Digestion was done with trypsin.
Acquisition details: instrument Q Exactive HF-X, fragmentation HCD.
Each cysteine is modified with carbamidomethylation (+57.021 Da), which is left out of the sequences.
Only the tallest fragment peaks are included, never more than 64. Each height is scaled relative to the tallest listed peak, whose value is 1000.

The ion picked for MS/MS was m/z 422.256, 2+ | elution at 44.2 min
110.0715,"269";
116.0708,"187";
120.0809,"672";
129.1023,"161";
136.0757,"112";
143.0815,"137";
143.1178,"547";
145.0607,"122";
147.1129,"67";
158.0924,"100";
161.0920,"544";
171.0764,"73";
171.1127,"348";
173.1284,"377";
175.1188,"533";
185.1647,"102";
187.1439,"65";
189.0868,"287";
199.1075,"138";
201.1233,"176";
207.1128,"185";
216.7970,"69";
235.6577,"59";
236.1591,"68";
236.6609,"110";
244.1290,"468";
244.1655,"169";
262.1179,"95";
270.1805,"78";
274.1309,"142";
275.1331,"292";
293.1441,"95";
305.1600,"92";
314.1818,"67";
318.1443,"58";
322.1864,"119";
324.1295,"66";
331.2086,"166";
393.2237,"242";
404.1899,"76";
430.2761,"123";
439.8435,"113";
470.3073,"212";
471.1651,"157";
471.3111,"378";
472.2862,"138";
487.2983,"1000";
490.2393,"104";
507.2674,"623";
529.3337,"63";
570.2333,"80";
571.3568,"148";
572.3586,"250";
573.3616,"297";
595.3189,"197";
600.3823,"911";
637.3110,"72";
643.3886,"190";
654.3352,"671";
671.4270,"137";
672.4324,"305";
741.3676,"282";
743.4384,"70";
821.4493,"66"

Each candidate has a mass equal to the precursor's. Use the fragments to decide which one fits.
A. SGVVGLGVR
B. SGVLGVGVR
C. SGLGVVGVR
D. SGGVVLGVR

B

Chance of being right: 99%
Fragment matches:
145.0607 b2
158.0924 y1-NH3
175.1188 y1
244.1290 b3
270.1805 internal GVL
314.1818 y3-NH3
331.2086 y3
430.2761 y4
487.2983 y5
600.3823 y6